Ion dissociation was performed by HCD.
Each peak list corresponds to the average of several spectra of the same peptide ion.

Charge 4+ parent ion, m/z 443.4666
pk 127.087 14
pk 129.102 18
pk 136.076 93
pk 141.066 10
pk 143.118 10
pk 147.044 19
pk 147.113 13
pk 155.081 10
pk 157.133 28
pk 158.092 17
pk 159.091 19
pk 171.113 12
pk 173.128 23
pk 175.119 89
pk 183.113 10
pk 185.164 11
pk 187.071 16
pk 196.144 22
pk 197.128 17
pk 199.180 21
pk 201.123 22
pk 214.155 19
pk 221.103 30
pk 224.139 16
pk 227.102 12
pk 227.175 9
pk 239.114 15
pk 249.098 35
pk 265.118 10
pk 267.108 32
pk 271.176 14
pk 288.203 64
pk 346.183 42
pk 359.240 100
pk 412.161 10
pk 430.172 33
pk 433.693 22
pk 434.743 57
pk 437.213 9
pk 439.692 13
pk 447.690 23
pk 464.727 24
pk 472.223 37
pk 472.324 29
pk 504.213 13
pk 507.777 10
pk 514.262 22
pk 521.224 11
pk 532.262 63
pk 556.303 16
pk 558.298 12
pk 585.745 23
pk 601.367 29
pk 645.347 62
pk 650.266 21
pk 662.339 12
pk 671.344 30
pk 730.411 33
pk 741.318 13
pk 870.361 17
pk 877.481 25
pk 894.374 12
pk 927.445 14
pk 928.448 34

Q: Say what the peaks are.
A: y_1 at 175.119 | y_2 at 288.203 | y_3 at 359.240 | y_4 at 472.324 | y_5 at 601.367 | y_6 at 730.411 | y_7 at 877.481 | y_8++ at 507.777 | y_9++ at 558.298 | y_11++ at 671.344 | b_3 at 430.172 | b_7 at 894.374 | b_7++ at 447.690 | b_8++ at 521.224 | b_9++ at 585.745 | b_10++ at 650.266 | y_1-NH3 at 158.092 | y_2-NH3 at 271.176 | y_11-H2O++ at 662.339 | b_3-H2O at 412.161 | a_2 at 265.118 | TH-H2O internal at 221.103 | PE internal at 227.102 | TH internal at 239.114 | EH-H2O internal at 249.098 | EH internal at 267.108 | PETHFE internal at 741.318 | immonium Y at 136.076

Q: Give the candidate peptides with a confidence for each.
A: YEHPETHFEELALR (99%)

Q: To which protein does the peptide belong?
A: Bifunctional aldehyde-alcohol dehydrogenase AdhE (adhE, P0A9Q7), residues 559 to 572.